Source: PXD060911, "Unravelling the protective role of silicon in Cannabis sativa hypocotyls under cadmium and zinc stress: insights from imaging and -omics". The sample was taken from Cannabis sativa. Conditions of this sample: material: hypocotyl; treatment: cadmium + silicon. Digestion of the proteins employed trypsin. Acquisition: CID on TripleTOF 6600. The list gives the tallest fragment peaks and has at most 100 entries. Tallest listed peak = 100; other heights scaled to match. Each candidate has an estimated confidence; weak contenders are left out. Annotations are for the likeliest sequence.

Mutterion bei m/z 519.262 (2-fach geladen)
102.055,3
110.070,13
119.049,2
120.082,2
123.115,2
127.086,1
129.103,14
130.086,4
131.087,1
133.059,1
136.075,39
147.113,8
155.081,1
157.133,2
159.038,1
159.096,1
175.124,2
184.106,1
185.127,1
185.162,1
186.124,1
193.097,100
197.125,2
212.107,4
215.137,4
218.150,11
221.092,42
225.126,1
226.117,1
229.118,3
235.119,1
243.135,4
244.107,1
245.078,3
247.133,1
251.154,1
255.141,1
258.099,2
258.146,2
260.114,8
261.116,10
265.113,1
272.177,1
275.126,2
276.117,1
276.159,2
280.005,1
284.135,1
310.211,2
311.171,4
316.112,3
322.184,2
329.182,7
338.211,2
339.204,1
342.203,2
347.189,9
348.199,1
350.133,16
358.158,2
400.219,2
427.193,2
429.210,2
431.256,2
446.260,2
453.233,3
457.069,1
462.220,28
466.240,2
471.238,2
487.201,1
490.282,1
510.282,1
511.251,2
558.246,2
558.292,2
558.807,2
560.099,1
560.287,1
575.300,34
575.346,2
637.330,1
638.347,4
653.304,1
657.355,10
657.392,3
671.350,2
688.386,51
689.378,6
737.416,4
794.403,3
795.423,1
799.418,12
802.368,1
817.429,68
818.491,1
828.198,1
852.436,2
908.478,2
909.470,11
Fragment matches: 193.097 is a(2)+, 817.429 is y(7)+, 688.386 is y(6)+, 221.092 is b(2)+, 136.075 is imm(Y), 575.300 is y(5)+, 462.220 is y(4)+, 350.133 is b(3)+, 129.103 is y(1)-H2O+, 799.418 is y(7)-H2O+, 218.150 is y(2)+, 347.189 is y(3)+, 147.113 is y(1)+, 329.182 is y(3)-H2O+, 215.137 is int. EL-CO, 243.135 is int. EL, 130.086 is y(1)-NH3+, 102.055 is imm(E), 316.112 is int. DEA, 229.118 is int. ID, 245.078 is int. DE, 342.203 is int. LID, 558.292 is b(5)-H2O+, 671.350 is y(6)-NH3+, 358.158 is int. IDE, 400.219 is y(7)-H2O++, 802.368 is b(7)-H2O+, 131.087 is y(1)-NH3+ 13C
Putative IDs: {"GYELIDEAK": "50%", "GYEIIDEAK": "50%"}
Neutral mass: 1036.509 Da